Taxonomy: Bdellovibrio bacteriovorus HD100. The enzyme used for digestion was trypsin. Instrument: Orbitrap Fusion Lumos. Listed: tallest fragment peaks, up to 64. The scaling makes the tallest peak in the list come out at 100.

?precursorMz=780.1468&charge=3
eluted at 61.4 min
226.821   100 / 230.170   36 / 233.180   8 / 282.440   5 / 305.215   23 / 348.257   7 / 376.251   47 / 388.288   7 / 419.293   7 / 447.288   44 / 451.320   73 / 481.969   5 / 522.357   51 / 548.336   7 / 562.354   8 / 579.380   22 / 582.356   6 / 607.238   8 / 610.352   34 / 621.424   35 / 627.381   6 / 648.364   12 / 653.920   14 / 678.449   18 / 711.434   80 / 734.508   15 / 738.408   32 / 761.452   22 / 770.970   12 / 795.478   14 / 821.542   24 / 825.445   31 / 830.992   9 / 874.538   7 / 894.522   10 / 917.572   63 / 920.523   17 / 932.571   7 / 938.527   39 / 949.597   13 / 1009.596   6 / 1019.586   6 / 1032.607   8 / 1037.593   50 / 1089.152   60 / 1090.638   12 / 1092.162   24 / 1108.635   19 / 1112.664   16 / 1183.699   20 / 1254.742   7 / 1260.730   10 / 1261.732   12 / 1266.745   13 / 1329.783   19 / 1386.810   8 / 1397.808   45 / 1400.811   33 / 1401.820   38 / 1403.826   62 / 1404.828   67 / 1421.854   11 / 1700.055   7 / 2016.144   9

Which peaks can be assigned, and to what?
tag ion at 305.22; y(1) at 451.32; y(2)-NH3 at 562.35; y(2) at 579.38; b(5) at 648.36; b(8)++ at 653.92; y(3) at 678.45; b(9)++ at 711.43; b(6) at 761.45; b(11)++ at 795.48; b(12)++ at 830.99; b(7) at 874.54; y(6) at 917.57; y(7) at 1032.61; b(9)-NH3 at 1404.83; b(9) at 1421.85

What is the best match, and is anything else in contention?
[TMTpro]-GAGSAILK[TMTpro]DPAAVQK[TMTpro]
Match probability: 0.98